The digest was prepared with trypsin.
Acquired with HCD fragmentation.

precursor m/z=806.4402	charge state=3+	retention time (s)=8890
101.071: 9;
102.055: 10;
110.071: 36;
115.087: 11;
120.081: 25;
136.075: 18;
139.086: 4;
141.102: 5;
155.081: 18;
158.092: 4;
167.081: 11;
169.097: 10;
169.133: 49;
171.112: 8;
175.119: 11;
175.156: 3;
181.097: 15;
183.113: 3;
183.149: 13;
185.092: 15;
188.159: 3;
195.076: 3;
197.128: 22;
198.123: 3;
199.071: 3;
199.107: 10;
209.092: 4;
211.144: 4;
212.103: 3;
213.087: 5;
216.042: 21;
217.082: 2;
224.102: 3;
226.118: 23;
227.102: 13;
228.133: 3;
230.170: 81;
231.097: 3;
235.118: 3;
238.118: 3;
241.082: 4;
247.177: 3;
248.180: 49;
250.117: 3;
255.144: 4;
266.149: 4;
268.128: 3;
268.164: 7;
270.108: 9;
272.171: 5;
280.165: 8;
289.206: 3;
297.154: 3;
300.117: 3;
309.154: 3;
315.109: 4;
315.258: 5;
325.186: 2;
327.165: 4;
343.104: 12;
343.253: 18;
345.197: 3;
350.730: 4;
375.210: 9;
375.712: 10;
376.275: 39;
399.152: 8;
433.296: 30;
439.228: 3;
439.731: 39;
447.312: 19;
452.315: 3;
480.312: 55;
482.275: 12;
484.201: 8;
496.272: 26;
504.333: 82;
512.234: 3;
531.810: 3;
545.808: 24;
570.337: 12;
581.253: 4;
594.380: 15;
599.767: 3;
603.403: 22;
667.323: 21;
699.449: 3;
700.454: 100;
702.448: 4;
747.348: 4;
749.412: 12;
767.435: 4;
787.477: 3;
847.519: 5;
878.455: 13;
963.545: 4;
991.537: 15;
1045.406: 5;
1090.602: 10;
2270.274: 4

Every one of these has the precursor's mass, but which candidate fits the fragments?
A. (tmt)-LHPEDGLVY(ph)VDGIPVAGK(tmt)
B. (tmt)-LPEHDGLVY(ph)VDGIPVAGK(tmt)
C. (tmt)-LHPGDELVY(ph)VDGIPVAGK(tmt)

Answer: C ((tmt)-LHPGDELVY(ph)VDGIPVAGK(tmt)). Matched b and y ions per candidate: 15 for A, 14 for B and 17 for C.

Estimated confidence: 99%
Peak identities: immonium E at 102.055; immonium H at 110.071; immonium Y at 136.075; internal-PG at 155.081; internal-PV-CO at 169.133; internal-GI at 171.112; internal-IP-CO at 183.149; internal-PV at 197.128; internal-IP at 211.144; immonium Y(ph) at 216.042; internal-VAG at 228.133; whole tag at 230.170; internal-HP at 235.118; internal-GIP at 268.164; internal-PGD at 270.108; internal-VY(ph)-CO at 315.109; a_1 at 315.258; internal-PVAG at 325.186; internal-VY(ph) at 343.104; b_1 at 343.253; y_5++ at 350.730; b_5++ at 375.210; y_1 at 376.275; internal-PGDE at 399.152; y_2 at 433.296; b_6++ at 439.731; a_2 at 452.315; b_2 at 480.312; b_7++ at 496.272; y_3 at 504.333; internal-PGDEL at 512.234; b_8++ at 545.808; y_4 at 603.403; b_9++ at 667.323; y_5 at 700.454; b_5 at 749.412; b_6 at 878.455; a_7 at 963.545; b_7 at 991.537; b_8 at 1090.602